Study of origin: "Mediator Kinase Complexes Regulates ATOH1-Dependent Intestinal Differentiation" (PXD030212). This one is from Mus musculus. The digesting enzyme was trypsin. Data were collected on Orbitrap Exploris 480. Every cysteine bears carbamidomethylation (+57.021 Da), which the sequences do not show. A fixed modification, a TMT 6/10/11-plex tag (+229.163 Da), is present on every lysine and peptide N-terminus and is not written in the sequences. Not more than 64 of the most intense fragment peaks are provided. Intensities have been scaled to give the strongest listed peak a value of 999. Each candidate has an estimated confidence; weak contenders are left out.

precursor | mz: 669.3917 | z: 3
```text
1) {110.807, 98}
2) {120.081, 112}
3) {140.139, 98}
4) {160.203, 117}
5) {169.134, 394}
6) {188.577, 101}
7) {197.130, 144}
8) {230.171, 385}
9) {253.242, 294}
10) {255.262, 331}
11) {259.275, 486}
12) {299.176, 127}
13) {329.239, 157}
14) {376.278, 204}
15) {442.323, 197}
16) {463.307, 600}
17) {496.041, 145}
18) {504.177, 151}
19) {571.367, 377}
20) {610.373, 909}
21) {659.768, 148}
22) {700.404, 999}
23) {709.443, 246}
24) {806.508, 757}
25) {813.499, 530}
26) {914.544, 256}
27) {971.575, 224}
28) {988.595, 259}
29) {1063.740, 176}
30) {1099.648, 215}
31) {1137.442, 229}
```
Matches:
* VLEQ[Deamidated]LTGQTPVFSK	very strong
Precursor error: +1.6 ppm; Protein's organism: Mus musculus; Order not shown by the fragments: Q8-T9
What each peak is: 376.278 is y1; 463.307 is y2; 610.373 is y3; 709.443 is y4; 806.508 is y5; 329.239 is b1; 442.323 is b2; 571.367 is b3; 700.404 is b4; 813.499 is b5; 914.544 is b6; 971.575 is b7; 169.134 is internal PV-CO; 197.130 is internal PV; 120.081 is imm(F); 230.171 is tag ion